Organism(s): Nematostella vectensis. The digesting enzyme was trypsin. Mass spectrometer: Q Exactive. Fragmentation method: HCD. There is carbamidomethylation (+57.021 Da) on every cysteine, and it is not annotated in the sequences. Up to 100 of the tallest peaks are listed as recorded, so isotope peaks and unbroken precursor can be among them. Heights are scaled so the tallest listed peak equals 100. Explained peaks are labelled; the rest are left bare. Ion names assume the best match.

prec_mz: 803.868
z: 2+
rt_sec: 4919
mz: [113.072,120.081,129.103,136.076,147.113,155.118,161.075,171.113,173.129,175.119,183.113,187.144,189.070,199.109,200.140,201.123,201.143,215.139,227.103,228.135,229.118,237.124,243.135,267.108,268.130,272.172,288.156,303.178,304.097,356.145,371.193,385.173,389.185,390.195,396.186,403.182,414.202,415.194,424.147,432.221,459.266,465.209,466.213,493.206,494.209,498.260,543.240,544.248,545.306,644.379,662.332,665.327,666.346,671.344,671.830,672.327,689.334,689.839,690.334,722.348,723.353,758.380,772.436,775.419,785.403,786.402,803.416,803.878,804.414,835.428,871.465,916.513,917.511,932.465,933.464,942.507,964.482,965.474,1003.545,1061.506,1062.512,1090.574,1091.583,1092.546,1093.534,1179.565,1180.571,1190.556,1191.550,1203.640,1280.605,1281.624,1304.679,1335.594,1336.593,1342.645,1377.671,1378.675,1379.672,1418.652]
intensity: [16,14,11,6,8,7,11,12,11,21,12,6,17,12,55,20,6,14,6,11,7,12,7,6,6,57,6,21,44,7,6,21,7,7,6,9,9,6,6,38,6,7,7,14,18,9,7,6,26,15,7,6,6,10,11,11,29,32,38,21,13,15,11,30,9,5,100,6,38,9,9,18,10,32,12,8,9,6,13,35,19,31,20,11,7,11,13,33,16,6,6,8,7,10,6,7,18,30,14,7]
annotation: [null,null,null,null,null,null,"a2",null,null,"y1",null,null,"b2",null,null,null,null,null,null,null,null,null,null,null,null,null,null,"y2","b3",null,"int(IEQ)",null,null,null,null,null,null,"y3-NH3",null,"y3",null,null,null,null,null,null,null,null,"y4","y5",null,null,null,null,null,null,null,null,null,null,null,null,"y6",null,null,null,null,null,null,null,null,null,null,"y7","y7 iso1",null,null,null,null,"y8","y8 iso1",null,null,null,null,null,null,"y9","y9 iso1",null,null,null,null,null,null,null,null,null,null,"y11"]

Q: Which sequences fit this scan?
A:
  GMDLEECQVIEQR (99%)
Further peaks fit a co-eluting peptide: TYPDGMALSPDGVQR (2+, m/z 803.89): 459.27 -> y4; 758.38 -> y7; 871.47 -> y8; 942.51 -> y9; 1342.65 -> y13